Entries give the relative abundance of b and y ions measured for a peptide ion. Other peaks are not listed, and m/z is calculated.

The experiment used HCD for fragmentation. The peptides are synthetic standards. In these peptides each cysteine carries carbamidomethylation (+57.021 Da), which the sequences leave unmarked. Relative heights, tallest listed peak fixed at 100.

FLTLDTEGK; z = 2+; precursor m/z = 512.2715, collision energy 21
204.1343; I=3 <y2>
261.1598; I=48 <b2>
362.2074; I=8 <b3>
382.1953; I=4 <y7++>
434.2245; I=3 <y4>
438.7373; I=2 <y8++>
549.2515; I=10 <y5>
662.3356; I=14 <y6>
763.3832; I=100 <y7>
876.4673; I=6 <y8>

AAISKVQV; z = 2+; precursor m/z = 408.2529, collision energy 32
118.0863; I=11 <y1>
143.0815; I=44 <b2>
246.1448; I=20 <y2>
256.1656; I=11 <b3>
337.2158; I=3 <y6++>
343.1976; I=5 <b4>
345.2133; I=14 <y3>
473.3082; I=19 <y4>
560.3402; I=100 <y5>
570.3610; I=4 <b6>
673.4243; I=28 <y6>
698.4196; I=2 <b7>
744.4614; I=5 <y7>

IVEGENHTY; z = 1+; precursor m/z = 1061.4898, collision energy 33
213.1598; I=23 <b2>
283.1288; I=10 <y2>
342.2024; I=6 <b3>
399.2238; I=7 <b4>
420.1878; I=87 <y3>
528.2664; I=12 <b5>
534.2307; I=37 <y4>
642.3093; I=21 <b6>
663.2733; I=9 <y5>
720.2947; I=50 <y6>
779.3682; I=100 <b7>
849.3373; I=38 <y7>
880.4159; I=62 <b8>
948.4058; I=17 <y8>

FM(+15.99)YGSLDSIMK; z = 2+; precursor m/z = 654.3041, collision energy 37
147.1128; I=62 <y1>
278.1533; I=100 <y2>
295.1111; I=93 <b2>
391.2374; I=24 <y3>
458.1744; I=5 <b3>
478.2694; I=68 <y4>
593.2963; I=35 <y5>
602.2279; I=1 <b5>
706.3804; I=19 <y6>
793.4124; I=26 <y7>
850.4339; I=73 <y8>
1013.4972; I=91 <y9>
1160.5326; I=2 <y10>

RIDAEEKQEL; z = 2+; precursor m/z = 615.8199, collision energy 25
132.1019; I=5 <y1>
261.1445; I=4 <y2>
385.2194; I=13 <b3>
389.2031; I=16 <y3>
485.7513; I=32 <b8++>
517.2980; I=6 <y4>
550.2725; I=100 <b9++>
585.2991; I=17 <b5>
646.3406; I=8 <y5>
714.3417; I=32 <b6>
842.4366; I=65 <b7>
846.4203; I=10 <y7>
970.4952; I=16 <b8>

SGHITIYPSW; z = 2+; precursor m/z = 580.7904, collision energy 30
205.0972; I=67 <y1>
282.1197; I=30 <b3>
292.1292; I=46 <y2>
386.7030; I=2 <b7++>
389.1819; I=100 <y3>
395.2037; I=33 <b4>
435.2294; I=4 <b8++>
496.2514; I=38 <b5>
552.2453; I=15 <y4>
609.3355; I=59 <b6>
772.3988; I=94 <b7>
869.4516; I=5 <b8>
956.4836; I=11 <b9>

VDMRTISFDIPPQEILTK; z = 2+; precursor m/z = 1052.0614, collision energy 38
147.1128; I=10 <y1>
248.1605; I=22 <y2>
361.2445; I=10 <y3>
474.3286; I=5 <y4>
502.2442; I=2 <b4>
533.2553; I=2 <b9++>
603.2919; I=1 <b5>
716.3760; I=4 <b6>
803.4080; I=1 <b7>
828.4825; I=5 <y7>
925.5353; I=19 <y8>
945.0137; I=2 <y16++>
950.4764; I=2 <b8>
1038.6194; I=2 <y9>
1065.5034; I=100 <b9>
1178.5874; I=40 <b10>
1500.7516; I=2 <b13>
1629.7941; I=2 <b14>